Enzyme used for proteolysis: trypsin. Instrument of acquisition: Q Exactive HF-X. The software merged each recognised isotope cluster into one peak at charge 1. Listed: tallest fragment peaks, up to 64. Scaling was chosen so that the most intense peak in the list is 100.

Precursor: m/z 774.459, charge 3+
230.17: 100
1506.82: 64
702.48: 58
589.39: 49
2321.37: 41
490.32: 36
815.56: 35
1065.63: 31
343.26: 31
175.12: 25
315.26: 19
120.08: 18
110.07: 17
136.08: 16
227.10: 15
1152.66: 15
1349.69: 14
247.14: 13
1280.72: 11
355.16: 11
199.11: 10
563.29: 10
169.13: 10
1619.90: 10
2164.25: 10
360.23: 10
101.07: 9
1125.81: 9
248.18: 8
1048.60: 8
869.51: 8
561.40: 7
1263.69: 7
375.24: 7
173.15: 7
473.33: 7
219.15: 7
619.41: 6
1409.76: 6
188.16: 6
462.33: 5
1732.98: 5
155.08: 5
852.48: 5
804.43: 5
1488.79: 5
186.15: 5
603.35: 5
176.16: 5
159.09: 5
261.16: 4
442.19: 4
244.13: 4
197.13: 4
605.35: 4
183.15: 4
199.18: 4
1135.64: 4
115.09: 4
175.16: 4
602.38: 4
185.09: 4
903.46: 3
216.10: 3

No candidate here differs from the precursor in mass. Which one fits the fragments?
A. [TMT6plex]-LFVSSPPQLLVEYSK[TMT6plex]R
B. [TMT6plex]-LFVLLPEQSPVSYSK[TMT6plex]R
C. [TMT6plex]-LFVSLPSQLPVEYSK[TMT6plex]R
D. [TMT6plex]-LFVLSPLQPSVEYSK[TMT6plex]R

B; [TMT6plex]-LFVLLPEQSPVSYSK[TMT6plex]R. The b and y ion matches total 6 for A, 15 for B, 6 for C and 8 for D.

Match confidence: almost certain, 99%
Ions assigned:
Q immonium	101.07
F immonium	120.08
Y immonium	136.08
internal PV-CO	169.13
y1	175.12
internal SP	185.09
internal PV	197.13
internal PE-CO	199.11
internal QS	216.10
internal FV-CO	219.15
internal PE	227.10
whole tag	230.17
internal FV	247.14
a1	315.26
b1	343.26
internal PEQ	355.16
internal FVL	360.23
internal PEQS	442.19
a2	462.33
b2	490.32
a3	561.40
b3	589.39
y3-NH3	602.38
y3	619.41
b4	702.48
b5	815.56
y5-NH3	852.48
y5	869.51
y7-NH3	1048.60
y7	1065.63
y8-NH3	1135.64
y8	1152.66
y9-NH3	1263.69
y9	1280.72
y10	1409.76
y11-H2O	1488.79
y11	1506.82
y12	1619.90
y13	1732.98
precursor	2321.37